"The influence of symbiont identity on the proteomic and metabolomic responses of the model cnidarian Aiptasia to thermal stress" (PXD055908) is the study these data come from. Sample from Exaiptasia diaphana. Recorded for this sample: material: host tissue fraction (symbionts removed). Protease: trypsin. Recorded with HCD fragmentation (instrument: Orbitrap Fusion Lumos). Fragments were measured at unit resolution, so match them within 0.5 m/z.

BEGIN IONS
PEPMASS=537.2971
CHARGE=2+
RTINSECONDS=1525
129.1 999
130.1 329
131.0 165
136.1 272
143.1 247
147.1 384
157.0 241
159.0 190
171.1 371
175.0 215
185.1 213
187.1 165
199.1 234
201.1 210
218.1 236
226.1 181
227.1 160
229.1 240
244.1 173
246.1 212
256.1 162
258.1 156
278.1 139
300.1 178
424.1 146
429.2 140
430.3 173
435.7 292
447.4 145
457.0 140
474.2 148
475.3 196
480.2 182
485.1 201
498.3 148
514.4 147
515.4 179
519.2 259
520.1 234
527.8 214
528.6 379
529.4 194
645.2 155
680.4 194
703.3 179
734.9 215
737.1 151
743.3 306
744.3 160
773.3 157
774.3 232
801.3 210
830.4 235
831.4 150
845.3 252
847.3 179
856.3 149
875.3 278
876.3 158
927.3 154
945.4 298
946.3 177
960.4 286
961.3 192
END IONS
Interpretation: KDGVDEVIAK
Probability correct: 99%
Also possible: none
Chemical formula: C46H80N12O17; Intensity explained: 32%; From protein: Calnexin (A0A913YSJ0); Residues: 104-113; Protein's organism: Exaiptasia diaphana; Measured neutral mass: 1072.580 Da
Assigned peaks: 147.1 -> y1 +K, 218.1 -> y2 +A, 430.3 -> y4 +VI, 773.3 -> y7 +VDE, 830.4 -> y8 +G, 945.4 -> y9 +D, 244.1 -> b2 +KD, 743.3 -> b7, 856.3 -> b8 +I, 927.3 -> b9 +A, 129.1 -> y1-H2O, 201.1 -> y2-NH3, 226.1 -> b2-H2O, 528.6 -> precursor-H2O++, 744.3 -> b7 13C, 831.4 -> y8 13C, 946.3 -> y9 13C